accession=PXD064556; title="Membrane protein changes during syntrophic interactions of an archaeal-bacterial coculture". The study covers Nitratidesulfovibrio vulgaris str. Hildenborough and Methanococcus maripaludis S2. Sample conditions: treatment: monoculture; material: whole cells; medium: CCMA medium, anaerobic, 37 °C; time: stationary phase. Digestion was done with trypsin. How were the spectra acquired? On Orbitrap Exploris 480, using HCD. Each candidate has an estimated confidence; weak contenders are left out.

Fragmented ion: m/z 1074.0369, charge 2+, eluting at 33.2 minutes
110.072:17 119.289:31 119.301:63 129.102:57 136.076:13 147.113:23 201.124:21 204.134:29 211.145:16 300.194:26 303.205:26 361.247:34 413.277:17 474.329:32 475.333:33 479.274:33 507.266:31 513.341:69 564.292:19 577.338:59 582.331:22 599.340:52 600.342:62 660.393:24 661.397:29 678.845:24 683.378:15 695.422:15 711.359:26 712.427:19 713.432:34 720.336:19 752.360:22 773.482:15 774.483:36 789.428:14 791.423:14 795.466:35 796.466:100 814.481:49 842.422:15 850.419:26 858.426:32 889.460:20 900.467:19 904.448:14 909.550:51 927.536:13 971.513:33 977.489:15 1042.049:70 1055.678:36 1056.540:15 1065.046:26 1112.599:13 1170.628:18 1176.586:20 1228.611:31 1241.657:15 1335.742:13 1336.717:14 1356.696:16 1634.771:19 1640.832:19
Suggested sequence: IANAHGFFIAQADM[Oxidation]MPLVGK
P(correct): 80%
Alternative assignments: IANAHGFFIAQADMM[Oxidation]PLVGK, 10%
Same sequence; the site is what is uncertain.
Precursor neutral mass: 2146.059 Da
What each peak is (best match): [(110.07, "imm(H)"), (129.10, "y1-H2O"), (147.11, "y1"), (204.13, "y2"), (303.21, "y3"), (479.27, "a5"), (507.27, "b5"), (513.34, "y5"), (564.29, "b6"), (678.85, "b13++"), (711.36, "b7"), (752.36, "b14++"), (791.42, "y7"), (858.43, "b8"), (889.46, "y16++"), (971.51, "b9"), (977.49, "y9"), (1042.05, "p-CH4SO++"), (1065.05, "p-H2O++"), (1170.63, "b11"), (1176.59, "y11"), (1241.66, "b12"), (1356.70, "b13"), (1634.77, "b15"), (1640.83, "y15")]